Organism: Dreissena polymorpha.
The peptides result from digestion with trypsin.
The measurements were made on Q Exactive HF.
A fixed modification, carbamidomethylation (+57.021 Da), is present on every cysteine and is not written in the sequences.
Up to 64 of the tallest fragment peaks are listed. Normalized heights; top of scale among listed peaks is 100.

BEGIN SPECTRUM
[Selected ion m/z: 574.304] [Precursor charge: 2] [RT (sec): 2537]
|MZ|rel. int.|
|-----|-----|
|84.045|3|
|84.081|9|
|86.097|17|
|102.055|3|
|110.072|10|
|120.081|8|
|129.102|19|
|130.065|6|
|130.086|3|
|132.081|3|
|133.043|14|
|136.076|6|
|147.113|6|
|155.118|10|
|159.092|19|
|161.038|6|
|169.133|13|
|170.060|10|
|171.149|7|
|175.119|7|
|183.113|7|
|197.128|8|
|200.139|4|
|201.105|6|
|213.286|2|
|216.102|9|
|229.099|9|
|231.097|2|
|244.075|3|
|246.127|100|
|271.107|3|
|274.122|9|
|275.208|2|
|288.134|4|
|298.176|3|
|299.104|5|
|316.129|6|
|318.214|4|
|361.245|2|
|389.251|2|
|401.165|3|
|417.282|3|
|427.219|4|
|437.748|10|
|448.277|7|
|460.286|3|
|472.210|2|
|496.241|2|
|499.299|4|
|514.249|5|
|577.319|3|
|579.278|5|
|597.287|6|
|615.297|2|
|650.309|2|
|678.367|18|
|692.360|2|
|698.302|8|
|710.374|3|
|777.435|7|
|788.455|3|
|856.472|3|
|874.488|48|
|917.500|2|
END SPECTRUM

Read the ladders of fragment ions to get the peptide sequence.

The neutral mass is 1146.593 Da for the 2+ precursor at m/z 574.304.

y ladder (C-terminus first), start = water + proton (19.018):
y1 147.113: +128.095 = K
y3 361.245: +214.132 = maybe L/I + T; order not shown
y4 448.277: +87.032 = S
y5 577.319: +129.042 = E
y6 678.367: +101.048 = T
y7 777.435: +99.068 = V
y8 874.488: +97.053 = P
Last y ion to whole peptide (MH+): 273.11 = maybe C(+57.02) + L/I, or S + W; order not shown

The steps fix [273.11 Da]PVTES[214.132 Da]K, where a mass stands for residues that they leave open.

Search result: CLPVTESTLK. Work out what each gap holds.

C(+57.02)L accounts for the 273.11 gap (calc. 273.115).
TL accounts for the 214.132 gap (calc. 214.132).
The whole peptide comes to 1146.595 Da, against 1146.593 measured.

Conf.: almost certain
What each peak is: imm. E-H2O = 84.045, imm. K-NH3 = 84.081, imm. L/I = 86.097, imm. E = 102.055, y1-H2O = 129.102, y1-NH3 = 130.086, a1 = 133.043, y1 = 147.113, int(PV-CO) = 169.133, int(PV) = 197.128, int(TE) = 231.097, a2 = 246.127, b2 = 274.122, int(PVT) = 298.176, y3 = 361.245, int(PVTE) = 427.219, y8^2+ = 437.748, y4 = 448.277, int(PVTES) = 514.249, y5 = 577.319, int(PVTEST) = 615.297, y6 = 678.367, y7 = 777.435, y8-H2O = 856.472, y8 = 874.488